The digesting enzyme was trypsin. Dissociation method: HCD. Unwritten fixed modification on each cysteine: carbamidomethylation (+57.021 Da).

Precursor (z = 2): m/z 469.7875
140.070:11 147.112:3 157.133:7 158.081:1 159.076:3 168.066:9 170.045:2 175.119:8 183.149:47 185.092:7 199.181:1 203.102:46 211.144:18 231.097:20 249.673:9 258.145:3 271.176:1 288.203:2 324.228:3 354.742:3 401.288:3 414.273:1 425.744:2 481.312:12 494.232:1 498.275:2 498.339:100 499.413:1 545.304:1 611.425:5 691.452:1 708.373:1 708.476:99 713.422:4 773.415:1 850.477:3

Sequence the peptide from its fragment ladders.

With a charge of 2+, the precursor at m/z 469.7875 amounts to 937.560 Da as a neutral molecule.

y-ion ladder, read starting at the C-terminus, from H2O plus a proton (19.018):
y1 175.119: +156.101 = R
y2 288.203: +113.084 = L/I
y3 401.288: +113.085 = L/I
y4 498.339: +97.051 = P
y5 611.425: +113.086 = L/I
y6 708.476: +97.051 = P
Gap between the last y ion and the whole peptide (MH+): 230.09 = possibly E + T, or M + V

These singly charged ions give only part of the sequence: <230.09>PLPLLR. I and L are not distinguished.

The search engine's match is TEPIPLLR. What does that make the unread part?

230.09 Da is TE, whose residues add up to 230.090.
Its calculated mass is 937.560 Da, and the precursor gives 937.560.

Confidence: high
Ion assignments:
175.119	y1
183.149	int(PI-CO)
203.102	a2
211.144	int(PI)
231.097	b2
249.673	y4^2
271.176	y2-NH3
288.203	y2
324.228	int(IPL)
354.742	y6^2
401.288	y3
481.312	y4-NH3
498.339	y4
611.425	y5
691.452	y6-NH3
708.476	y6